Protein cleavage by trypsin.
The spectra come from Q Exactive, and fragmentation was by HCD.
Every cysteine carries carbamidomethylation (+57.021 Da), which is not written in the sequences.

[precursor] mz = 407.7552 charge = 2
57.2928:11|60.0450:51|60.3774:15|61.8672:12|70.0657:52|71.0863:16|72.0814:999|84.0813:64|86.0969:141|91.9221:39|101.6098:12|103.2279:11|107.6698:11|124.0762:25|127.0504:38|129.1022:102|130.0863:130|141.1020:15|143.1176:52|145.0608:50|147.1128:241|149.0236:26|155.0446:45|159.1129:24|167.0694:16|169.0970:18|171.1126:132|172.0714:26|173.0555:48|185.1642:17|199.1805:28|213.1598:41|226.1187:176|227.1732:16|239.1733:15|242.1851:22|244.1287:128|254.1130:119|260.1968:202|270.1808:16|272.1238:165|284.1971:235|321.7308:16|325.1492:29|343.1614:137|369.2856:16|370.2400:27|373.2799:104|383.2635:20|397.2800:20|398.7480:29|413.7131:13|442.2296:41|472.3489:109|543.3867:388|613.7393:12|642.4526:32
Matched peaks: {"immonium V": 72.0814, "y5": 543.3867, "y1": 147.1128, "AVL internal": 284.1971, "y2": 260.1968, "b3": 272.1238, "immonium L/I": 86.0969, "b4": 343.1614, "VA internal": 171.1126, "y1-NH3": 130.0863, "a3": 244.1287, "b3-H2O": 254.1130, "y4": 472.3489, "y3": 373.2799, "y1-H2O": 129.1022, "immonium K-NH3": 84.0813, "VA-CO internal": 143.1176, "immonium S": 60.0450, "a2": 145.0608, "b2": 173.0555, "b2-H2O": 155.0446, "b5": 442.2296, "VL internal": 213.1598, "y6": 642.4526, "precursor-H2O++": 398.7480, "b4-H2O": 325.1492, "LI-CO internal": 199.1805, "y2-H2O": 242.1851, "AVLI internal": 397.2800, "VAVL internal": 383.2635, "VL-CO internal": 185.1642, "y6++": 321.7308, "LI internal": 227.1732, "VAV internal": 270.1808}
Candidate: (+27.99)-GSVAVLIK
Confidence: 0.85
Lower-ranked matches: GS(+27.99)VAVLIK, probability 0.05
Modifications: formylation on the N-terminus; Chemical formula: C37H67N9O11; Explained intensity: 86%; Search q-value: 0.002; Precursor neutral mass: 813.496 Da; Order not shown by the fragments: G1-S2